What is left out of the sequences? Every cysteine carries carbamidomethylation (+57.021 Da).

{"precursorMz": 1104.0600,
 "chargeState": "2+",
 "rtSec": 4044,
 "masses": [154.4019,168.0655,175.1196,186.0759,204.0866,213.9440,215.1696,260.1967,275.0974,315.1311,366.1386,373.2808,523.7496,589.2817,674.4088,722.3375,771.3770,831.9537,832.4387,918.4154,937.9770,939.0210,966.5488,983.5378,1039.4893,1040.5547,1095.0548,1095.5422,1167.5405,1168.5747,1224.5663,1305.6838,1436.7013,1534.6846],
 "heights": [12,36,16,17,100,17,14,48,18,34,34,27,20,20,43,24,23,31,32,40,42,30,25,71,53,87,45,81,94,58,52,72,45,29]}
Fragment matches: 260.1967 -> y_2, 373.2808 -> y_3, 674.4088 -> y_6, 983.5378 -> y_9, 1040.5547 -> y_10, 1305.6838 -> y_12, 1436.7013 -> y_13, 831.9537 -> y_15++, 937.9770 -> y_17++, 771.3770 -> b_8, 1039.4893 -> b_10, 1167.5405 -> b_11, 1224.5663 -> b_12, 315.1311 -> b_4-H2O, 1095.0548 -> precursor-H2O++, 1095.5422 -> precursor-NH3++
Rank 1: GSTSPDLLMHQGPPDTAEIIK
ID confidence: 99%
Runners-up: -
Modified residues: none
Molecular formula: C95H155N25O33S
Theoretical neutral mass: 2206.0940 Da
Error: +5.2 ppm
Matched intensity: 61%
Bond coverage: 10 of 20

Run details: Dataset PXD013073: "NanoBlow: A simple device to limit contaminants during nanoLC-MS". The sample analysed here came from Mus musculus. Enzyme: trypsin. Spectra were recorded on Q Exactive using HCD fragmentation.